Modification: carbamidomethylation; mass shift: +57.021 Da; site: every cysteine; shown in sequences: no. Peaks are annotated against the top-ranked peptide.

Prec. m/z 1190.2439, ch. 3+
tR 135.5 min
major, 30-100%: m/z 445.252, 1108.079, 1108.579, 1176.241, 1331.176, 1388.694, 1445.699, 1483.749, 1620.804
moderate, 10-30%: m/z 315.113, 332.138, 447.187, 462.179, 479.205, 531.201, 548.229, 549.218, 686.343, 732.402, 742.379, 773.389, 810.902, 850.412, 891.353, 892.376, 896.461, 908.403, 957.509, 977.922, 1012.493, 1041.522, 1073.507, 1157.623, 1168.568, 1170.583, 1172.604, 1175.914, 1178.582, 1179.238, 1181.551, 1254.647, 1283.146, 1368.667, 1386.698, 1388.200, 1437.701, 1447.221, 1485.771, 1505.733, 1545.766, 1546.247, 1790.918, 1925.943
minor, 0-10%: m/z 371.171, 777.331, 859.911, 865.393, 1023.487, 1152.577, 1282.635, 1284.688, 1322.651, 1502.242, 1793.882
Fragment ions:
y27++ 1331.176
y16 1483.749
y23++ isotope 1108.579
y4 445.252
y17 1620.804
y23++ 1108.079
y28++ isotope 1388.694
y29++ 1445.699
y8 773.389
b2-NH3 315.113
b2 332.138
y24++ 1172.604
y12 1157.623
b3 479.205
b3-NH3 462.179
y26++ isotope 1283.146
y31++ 1545.766
y28++ 1388.200
int PGYE 447.187
b7-NH3 891.353
y13-H2O 1254.647
y19 1790.918
b7 908.403
y16++ 742.379
y10 957.509
y17++ 810.902
b4-H2O 548.229
y15-H2O 1368.667
b4-NH3 549.218
y15 1386.698
y30++ 1502.242
y27-NH3++ 1322.651
y26++ 1282.635
b6-NH3 777.331
Possible identities: {"(+43.01)-KCFSIDNPGYEPEVVAVHPGGDTVAIGGVDGNVR": 0.98}
Modifications: carbamylation on the N-terminus; Chemical formula: C154H238N44O52S; Calculated mass: 3567.7052 Da; Mass error: +1.3 ppm; Precursor neutral mass: 3567.710 Da

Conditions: Sample species: Homo sapiens. The peptides come from proteins digested with trypsin. Fragment ions were generated by HCD.